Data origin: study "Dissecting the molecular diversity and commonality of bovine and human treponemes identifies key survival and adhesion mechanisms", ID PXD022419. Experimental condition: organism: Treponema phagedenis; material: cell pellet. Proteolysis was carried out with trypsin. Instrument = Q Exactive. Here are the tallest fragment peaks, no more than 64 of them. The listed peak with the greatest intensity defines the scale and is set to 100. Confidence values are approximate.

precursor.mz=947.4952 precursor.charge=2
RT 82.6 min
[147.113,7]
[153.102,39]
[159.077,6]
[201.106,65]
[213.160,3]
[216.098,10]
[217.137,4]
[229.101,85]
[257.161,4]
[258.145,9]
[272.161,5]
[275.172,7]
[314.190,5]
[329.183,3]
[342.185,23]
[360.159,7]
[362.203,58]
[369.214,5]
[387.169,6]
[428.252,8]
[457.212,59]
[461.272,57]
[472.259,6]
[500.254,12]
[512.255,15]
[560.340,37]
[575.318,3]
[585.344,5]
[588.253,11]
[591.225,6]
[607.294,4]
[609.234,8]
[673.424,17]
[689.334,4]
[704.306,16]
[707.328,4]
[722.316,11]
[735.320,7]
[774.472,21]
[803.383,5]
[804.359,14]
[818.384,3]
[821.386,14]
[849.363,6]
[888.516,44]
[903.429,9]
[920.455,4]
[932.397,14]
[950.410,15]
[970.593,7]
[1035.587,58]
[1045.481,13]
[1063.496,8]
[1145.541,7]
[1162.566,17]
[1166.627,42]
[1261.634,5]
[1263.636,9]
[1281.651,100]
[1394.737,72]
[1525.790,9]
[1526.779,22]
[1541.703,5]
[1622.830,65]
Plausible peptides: {"TGIPMIDMFNTLVVSQK": "near certain"}
Modifications: none
Chemical formula: C84H140N20O25S2
Precursor error: +1.0 ppm
Bond coverage: 15 of 16
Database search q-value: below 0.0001
Observed mass: 1892.976 Da
Residues whose order the peaks leave open: T1-G2
Fragment assignments: 147.113 -> y1, 159.077 -> b2, 201.106 -> internal-PM-CO, 213.160 -> internal-LV, 216.098 -> internal-NT, 229.101 -> internal-PM, 257.161 -> y2-H2O, 258.145 -> y2-NH3, 272.161 -> b3, 275.172 -> y2, 329.183 -> internal-NTL, 342.185 -> internal-IPM, 360.159 -> internal-MID, 362.203 -> y3, 369.214 -> b4, 428.252 -> internal-NTLV, 457.212 -> internal-PMID, 461.272 -> y4, 472.259 -> a5, 500.254 -> b5, 560.340 -> y5, 588.253 -> internal-PMIDM, 673.424 -> y6, 735.320 -> internal-PMIDMF, 774.472 -> y7, 888.516 -> y8, 1035.587 -> y9, 1166.627 -> y10, 1263.636 -> y11-H2O, 1281.651 -> y11, 1394.737 -> y12, 1525.790 -> y13, 1622.830 -> y14